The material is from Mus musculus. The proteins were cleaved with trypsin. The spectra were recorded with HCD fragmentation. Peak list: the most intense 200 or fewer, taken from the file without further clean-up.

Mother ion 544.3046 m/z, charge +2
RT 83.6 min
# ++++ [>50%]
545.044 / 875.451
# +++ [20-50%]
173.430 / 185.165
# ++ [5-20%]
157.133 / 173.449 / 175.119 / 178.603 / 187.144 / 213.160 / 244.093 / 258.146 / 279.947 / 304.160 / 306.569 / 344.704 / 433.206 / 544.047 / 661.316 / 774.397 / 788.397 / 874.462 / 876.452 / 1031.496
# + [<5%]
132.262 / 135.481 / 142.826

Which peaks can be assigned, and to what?
ion	m/z
y1 +R	175.119
y2 +E	304.160
y3 +E	433.206
y5 +ID	661.316
y6 +L	774.397
y7 +T	875.451
b2 +VI	213.160
a2	185.165
y7 iso1	876.452

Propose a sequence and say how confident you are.
VITLIDEER
Conf.: high